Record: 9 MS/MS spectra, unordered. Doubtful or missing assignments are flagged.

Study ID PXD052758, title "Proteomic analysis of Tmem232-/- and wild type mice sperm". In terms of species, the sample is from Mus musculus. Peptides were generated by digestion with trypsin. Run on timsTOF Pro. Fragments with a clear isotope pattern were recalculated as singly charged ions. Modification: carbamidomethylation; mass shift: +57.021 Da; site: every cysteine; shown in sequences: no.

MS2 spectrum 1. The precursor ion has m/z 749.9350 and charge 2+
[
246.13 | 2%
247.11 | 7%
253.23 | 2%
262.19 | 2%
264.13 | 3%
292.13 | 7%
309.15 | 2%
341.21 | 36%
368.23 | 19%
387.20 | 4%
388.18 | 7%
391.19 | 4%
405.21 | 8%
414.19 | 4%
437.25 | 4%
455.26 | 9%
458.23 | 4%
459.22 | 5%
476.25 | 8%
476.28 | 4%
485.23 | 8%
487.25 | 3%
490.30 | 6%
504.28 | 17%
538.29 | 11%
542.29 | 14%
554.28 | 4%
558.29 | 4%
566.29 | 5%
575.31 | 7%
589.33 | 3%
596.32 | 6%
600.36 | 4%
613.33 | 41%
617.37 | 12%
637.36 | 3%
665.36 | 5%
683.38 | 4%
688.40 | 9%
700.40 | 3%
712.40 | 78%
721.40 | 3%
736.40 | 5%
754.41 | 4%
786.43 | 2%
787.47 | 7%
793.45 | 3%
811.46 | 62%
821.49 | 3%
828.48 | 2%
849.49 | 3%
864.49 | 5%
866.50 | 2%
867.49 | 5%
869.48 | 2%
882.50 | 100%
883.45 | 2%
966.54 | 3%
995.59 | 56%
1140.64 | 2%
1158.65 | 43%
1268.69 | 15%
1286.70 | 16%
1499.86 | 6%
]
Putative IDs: unknown

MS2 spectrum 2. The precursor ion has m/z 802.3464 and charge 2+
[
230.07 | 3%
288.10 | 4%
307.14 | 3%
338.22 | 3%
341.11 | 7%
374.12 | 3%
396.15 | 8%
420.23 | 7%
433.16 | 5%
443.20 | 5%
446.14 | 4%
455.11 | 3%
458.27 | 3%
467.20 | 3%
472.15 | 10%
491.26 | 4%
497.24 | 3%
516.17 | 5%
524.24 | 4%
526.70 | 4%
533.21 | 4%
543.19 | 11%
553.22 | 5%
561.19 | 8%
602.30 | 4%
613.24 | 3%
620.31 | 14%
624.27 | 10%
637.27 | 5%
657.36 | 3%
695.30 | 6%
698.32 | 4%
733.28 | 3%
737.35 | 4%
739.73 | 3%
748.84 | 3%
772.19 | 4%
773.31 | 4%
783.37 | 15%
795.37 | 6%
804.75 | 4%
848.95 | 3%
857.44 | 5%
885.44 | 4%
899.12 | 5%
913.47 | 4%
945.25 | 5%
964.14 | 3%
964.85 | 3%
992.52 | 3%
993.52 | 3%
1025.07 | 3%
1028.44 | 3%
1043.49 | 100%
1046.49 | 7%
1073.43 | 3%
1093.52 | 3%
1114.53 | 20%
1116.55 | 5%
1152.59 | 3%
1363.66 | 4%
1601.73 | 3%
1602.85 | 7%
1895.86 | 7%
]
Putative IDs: {"EN[Deamidated]NMAPYYEALCK": 0.50, "ENN[Deamidated]MAPYYEALCK": 0.50}
The doubt is over which residue is modified.
Annotated peaks, assuming the first: 307.14 (y2); 341.11 (b3-18); 420.23 (y3); 472.15 (b4-18); 533.21 (a5); 543.19 (b5-18); 561.19 (b5); 602.30 (y5-18); 620.31 (y5); 624.27 (int(PYYEA)); 737.35 (int(PYYEAL)); 783.37 (y6); 1043.49 (y8); 1114.53 (y9)

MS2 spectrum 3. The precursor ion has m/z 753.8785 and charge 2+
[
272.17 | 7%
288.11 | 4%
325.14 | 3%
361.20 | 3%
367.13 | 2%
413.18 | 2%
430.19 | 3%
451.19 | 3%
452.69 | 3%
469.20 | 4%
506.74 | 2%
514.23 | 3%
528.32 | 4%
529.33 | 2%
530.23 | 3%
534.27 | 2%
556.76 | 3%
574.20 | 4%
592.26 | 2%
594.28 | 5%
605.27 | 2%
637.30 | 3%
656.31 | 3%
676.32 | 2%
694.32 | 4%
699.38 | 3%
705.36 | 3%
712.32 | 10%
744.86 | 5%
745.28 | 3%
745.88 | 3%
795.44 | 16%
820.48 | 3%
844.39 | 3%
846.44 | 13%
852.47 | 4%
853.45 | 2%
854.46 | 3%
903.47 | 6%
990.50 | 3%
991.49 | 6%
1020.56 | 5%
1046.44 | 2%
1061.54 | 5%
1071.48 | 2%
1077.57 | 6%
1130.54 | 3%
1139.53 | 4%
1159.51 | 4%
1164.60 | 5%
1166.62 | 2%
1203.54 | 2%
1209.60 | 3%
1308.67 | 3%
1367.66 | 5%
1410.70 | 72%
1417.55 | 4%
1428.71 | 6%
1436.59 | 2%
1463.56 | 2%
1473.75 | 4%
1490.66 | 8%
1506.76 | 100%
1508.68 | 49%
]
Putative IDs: {"PTGSSGPAGPP[Oxidation]GPQGVK": 0.70, "anything else": 0.30}
Annotated peaks: 325.14 (b4-18); 430.19 (b5); 469.20 (b6-18); 528.32 (y5); 637.30 (b8-18); 694.32 (b9-18); 705.36 (y16^2); 712.32 (b9); 744.86 (prec-18^2); 795.44 (y8); 852.47 (y9); 1020.56 (y11); 1077.57 (y12); 1164.60 (y13); 1308.67 (y15); 1506.76 (prec)

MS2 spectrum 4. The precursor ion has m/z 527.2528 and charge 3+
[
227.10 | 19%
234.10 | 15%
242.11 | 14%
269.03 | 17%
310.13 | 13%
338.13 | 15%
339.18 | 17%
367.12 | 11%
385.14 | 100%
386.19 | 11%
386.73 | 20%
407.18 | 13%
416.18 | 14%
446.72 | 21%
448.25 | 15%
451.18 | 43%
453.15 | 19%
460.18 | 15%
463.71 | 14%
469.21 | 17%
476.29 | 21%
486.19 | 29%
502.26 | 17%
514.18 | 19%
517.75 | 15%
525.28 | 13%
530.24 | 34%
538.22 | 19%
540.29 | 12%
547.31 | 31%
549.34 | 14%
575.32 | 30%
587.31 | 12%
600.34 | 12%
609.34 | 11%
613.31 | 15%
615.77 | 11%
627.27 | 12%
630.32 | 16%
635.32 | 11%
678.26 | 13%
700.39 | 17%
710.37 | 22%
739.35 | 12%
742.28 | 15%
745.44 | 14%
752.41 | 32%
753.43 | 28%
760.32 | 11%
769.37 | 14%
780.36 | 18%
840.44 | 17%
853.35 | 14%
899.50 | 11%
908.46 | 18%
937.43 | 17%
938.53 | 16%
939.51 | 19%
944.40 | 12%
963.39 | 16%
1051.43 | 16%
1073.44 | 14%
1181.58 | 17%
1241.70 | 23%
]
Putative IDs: {"GT[Dehydrated]EDELDKYSEALK": 0.15, "GTE[Dehydrated]DELDKYSEALK": 0.05, "GTED[Dehydrated]ELDKYSEALK": 0.05, "anything else": 0.75}
The doubt is over which residue is modified.
Annotated peaks, assuming the first: 242.11 (a3); 367.12 (b4-18); 385.14 (b4); 486.19 (a5); 514.18 (b5); 525.28 (y9-17^2); 547.31 (y5); 627.27 (b6); 710.37 (y6); 742.28 (b7); 853.35 (b8-17)

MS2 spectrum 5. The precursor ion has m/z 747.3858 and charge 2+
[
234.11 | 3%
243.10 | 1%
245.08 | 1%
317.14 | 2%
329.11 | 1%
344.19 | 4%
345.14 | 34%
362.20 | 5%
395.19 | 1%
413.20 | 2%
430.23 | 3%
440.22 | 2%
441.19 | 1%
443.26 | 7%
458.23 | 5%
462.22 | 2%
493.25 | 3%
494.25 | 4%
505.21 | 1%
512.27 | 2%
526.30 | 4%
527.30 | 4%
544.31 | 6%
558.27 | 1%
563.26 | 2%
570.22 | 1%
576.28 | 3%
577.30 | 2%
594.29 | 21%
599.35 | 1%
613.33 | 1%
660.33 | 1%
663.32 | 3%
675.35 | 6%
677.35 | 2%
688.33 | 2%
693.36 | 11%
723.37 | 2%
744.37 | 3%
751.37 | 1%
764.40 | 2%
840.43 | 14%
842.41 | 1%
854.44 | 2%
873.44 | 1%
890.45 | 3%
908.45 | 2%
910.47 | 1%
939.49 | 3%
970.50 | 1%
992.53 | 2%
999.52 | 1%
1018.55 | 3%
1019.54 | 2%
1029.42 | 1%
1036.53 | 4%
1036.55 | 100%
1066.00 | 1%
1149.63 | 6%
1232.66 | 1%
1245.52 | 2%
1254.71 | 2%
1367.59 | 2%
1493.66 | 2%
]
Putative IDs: {"TDQIPVFVTMSQK": 0.99}
Precursor mass error: -1.7 ppm | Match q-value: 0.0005 | Order not shown by the fragments: T1-Q3, S11-K13
Annotated peaks: 317.14 (a3); 344.19 (y3-18); 345.14 (b3); 362.20 (y3); 430.23 (a4); 441.19 (b4-17); 458.23 (b4); 493.25 (y4); 544.31 (int(PVFVT)); 576.28 (y5-18); 594.29 (y5); 675.35 (y6-18); 693.36 (y6); 840.43 (y7); 939.49 (y8); 1018.55 (y9-18); 1036.55 (y9); 1149.63 (y10)

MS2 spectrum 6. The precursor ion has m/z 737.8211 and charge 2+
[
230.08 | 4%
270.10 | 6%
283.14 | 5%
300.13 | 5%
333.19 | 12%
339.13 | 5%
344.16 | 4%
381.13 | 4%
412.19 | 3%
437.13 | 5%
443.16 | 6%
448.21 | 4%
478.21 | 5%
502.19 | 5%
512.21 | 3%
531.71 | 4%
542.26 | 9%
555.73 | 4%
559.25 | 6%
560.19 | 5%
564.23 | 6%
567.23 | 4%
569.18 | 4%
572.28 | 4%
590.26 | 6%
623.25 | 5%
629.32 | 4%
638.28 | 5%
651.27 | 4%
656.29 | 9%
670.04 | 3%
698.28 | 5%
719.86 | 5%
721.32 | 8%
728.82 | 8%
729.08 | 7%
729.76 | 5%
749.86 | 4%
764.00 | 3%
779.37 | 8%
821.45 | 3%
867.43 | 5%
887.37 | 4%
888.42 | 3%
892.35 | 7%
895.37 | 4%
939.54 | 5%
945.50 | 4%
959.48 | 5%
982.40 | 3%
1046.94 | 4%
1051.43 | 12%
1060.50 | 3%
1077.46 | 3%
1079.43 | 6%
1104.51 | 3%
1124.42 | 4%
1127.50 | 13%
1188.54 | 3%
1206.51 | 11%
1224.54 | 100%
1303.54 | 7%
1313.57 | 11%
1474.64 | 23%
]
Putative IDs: {"YSPGDNQHQDWK": 0.55, "anything else": 0.45}
Annotated peaks: 333.19 (y2); 412.19 (y6-18^2); 502.19 (b5-18); 512.21 (int(PGDNQ)); 555.73 (y9-17^2); 559.25 (y4-17); 567.23 (int(HQDW)); 656.29 (y11^2); 728.82 (prec-18^2); 1124.42 (b10-18); 1127.50 (y9); 1206.51 (y10-18); 1224.54 (y10); 1474.64 (prec)

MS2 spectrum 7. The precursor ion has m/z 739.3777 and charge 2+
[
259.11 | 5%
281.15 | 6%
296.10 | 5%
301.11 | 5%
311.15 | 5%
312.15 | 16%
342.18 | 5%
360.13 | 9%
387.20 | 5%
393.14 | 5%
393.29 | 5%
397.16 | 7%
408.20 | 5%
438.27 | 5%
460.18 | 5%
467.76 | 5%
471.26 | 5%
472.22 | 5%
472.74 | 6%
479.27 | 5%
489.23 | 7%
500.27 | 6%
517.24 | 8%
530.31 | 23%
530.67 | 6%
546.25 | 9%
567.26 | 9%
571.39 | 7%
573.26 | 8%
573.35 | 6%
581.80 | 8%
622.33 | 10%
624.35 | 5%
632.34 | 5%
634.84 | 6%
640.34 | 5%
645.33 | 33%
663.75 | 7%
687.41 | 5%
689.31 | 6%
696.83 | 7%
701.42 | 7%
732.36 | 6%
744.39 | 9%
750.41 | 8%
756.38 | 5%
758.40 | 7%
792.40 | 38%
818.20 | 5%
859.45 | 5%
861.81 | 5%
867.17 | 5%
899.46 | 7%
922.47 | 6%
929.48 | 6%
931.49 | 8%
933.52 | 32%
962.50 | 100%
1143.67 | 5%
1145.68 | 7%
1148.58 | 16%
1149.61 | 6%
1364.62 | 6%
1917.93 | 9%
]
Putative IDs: {"DTLWGLFN[Deamidated]NLQR": 0.98}
Precursor mass error: +3.2 ppm | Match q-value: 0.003 | Order not shown by the fragments: D1-L3, N9-R12
Annotated peaks: 312.15 (b3-18); 530.31 (y4); 573.26 (b5); 645.33 (y5); 792.40 (y6); 962.50 (y8); 1148.58 (y9)

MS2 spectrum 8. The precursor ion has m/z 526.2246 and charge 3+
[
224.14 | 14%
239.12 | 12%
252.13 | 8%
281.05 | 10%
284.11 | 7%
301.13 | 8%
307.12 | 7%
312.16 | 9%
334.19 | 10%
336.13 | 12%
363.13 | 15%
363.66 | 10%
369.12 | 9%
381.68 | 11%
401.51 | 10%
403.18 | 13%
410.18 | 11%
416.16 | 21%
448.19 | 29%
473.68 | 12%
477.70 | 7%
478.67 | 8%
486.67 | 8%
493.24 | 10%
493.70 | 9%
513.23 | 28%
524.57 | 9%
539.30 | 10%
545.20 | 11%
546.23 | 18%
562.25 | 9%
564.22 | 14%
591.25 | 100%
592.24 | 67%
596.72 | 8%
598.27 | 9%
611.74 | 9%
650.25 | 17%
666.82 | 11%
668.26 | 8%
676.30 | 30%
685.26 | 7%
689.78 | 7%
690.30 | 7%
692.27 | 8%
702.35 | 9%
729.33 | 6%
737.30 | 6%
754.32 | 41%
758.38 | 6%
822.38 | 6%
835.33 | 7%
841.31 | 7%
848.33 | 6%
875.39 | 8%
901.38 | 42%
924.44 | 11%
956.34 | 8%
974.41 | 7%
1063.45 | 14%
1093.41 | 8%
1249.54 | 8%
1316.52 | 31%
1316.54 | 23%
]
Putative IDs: {"QLHD[Dehydrated]DYFYHDEL": 0.40, "QLHDD[Dehydrated]YFYHDEL": 0.40, "anything else": 0.20}
The doubt is over which residue is modified.
Annotated peaks, assuming the first: 224.14 (b2-18); 403.18 (y6-18^2); 416.16 (int(YHD)); 448.19 (int(FYH)); 513.23 (y4); 591.25 (b5); 650.25 (b10-17^2); 668.26 (y10^2); 676.30 (y5); 754.32 (b6); 901.38 (b7); 1316.54 (b10)

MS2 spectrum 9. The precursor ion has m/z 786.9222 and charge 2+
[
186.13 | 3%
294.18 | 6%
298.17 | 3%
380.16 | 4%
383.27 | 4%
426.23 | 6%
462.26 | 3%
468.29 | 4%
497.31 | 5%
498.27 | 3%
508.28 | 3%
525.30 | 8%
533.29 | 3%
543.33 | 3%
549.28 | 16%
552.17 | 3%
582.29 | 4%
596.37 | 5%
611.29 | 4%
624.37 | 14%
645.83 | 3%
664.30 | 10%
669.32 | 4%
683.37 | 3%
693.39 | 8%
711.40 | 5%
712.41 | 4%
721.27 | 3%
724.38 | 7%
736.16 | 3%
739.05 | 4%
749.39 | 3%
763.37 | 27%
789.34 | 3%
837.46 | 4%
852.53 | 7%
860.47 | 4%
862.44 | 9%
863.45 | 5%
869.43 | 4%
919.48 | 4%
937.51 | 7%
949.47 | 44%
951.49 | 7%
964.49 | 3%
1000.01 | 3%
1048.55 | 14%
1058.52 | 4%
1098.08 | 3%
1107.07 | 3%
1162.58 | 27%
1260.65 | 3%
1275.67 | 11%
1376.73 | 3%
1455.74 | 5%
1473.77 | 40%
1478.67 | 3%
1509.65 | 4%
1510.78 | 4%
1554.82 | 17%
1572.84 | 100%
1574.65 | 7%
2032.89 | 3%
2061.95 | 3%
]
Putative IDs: {"VPTLNVSVVDLTCR": 0.75, "anything else": 0.25}
Annotated peaks: 298.17 (b3); 426.23 (int(PTLN)); 497.31 (a5); 508.28 (b5-17); 525.30 (b5); 549.28 (y4); 624.37 (b6); 664.30 (y5); 693.39 (b7-18); 711.40 (b7); 763.37 (y6); 862.44 (y7); 949.47 (y8); 1048.55 (y9); 1162.58 (y10); 1275.67 (y11); 1376.73 (y12); 1455.74 (y13-18); 1473.77 (y13); 1572.84 (prec)